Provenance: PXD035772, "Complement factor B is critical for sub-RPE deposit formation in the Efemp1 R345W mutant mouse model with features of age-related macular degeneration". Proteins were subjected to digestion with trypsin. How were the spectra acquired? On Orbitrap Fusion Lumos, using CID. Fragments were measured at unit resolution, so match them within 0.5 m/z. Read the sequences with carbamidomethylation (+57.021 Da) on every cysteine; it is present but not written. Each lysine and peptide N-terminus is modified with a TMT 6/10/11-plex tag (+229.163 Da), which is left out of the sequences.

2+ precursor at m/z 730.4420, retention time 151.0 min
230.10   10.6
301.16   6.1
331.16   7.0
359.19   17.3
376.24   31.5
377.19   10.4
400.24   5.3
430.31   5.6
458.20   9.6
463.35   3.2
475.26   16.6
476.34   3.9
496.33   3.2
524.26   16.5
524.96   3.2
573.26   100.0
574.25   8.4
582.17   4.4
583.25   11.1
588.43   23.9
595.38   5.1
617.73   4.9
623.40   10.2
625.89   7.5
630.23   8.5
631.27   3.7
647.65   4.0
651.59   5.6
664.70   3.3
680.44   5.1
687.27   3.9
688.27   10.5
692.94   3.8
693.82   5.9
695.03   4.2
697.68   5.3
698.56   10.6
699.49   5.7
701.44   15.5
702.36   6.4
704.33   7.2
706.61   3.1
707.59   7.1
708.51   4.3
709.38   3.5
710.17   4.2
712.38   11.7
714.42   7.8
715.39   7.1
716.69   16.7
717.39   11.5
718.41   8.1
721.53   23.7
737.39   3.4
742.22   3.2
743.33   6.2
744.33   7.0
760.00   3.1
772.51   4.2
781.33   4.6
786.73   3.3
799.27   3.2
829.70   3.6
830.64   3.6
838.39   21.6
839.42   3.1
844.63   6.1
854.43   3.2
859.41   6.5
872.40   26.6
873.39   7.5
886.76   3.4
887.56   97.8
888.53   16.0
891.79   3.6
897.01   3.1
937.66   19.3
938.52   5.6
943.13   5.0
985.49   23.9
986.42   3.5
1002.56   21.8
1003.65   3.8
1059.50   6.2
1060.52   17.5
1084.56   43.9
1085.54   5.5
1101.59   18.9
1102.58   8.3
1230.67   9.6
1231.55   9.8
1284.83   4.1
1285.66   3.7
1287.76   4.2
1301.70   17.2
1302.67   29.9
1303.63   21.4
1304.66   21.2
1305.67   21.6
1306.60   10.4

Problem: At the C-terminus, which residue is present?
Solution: Residue: lysine (K).

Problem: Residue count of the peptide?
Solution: 9 residues.

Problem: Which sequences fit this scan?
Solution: EVDGLELVK
Reliability: 99%
Not ruled out: nothing close

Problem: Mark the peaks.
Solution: 331.16: a1, 359.19: b1, 376.24: y1, 377.19: y1 isotope, 430.31: a2, 458.20: b2, 475.26: y2, 476.34: y2 isotope, 573.26: b3, 574.25: b3 isotope, 588.43: y3, 630.23: b4, 631.27: b4 isotope, 717.39: y4, 721.53: precursor-H2O 2+, 743.33: b5, 854.43: b6-H2O, 872.40: b6, 873.39: b6 isotope, 887.56: y6, 888.53: y6 isotope, 985.49: b7, 986.42: b7 isotope, 1002.56: y7, 1003.65: y7 isotope, 1084.56: b8, 1085.54: b8 isotope, 1101.59: y8, 1102.58: y8 isotope

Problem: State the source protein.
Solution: Voltage-dependent calcium channel subunit alpha-2/delta-4 (Cacna2d4, Q5RJF7), residues 95 to 103.

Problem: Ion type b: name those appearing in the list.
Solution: b1, b2, b3, b4, b5, b6, b7 and b8.

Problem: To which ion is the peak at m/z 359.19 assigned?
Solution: Ion b1 is the peak at m/z 359.19: the first residue (E), charge 1+.

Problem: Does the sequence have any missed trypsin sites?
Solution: Zero.